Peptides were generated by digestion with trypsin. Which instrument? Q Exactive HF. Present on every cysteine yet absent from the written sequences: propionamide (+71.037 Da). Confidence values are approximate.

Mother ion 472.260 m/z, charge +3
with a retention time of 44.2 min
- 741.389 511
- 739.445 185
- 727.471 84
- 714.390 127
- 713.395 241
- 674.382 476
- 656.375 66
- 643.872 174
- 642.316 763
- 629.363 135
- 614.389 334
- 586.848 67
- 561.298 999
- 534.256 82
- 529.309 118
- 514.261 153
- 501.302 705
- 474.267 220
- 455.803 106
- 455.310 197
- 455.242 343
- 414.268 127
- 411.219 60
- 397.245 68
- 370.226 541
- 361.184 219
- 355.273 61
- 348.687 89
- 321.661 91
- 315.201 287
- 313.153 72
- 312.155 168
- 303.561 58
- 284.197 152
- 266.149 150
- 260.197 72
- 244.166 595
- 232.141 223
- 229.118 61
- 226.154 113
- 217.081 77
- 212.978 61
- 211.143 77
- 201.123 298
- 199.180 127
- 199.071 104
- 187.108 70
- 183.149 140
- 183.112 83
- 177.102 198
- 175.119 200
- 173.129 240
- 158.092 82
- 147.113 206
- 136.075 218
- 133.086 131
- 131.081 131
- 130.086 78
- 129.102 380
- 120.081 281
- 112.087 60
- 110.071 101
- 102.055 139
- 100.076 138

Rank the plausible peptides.
LREDQVLSLEGR, confident, 99%

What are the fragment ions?
102.055 = Imm-E | 112.087 = Imm-R-NH3 | 158.092 = y1-NH3 | 175.119 = y1 | 232.141 = y2 | 313.153 = b5-NH3++ | 321.661 = b5++ | 361.184 = y3 | 474.267 = y4 | 514.261 = b4 | 561.298 = y5 | 642.316 = b5 | 656.375 = y6-H2O | 674.382 = y6 | 713.395 = a6 | 741.389 = b6
Likely also present: ESLLSVAPK (2+), giving 147.113 = y1 | 217.081 = b2 | 244.166 = y2 | 315.201 = y3 | 414.268 = y4 | 501.302 = y5 | 614.389 = y6 | 727.471 = y7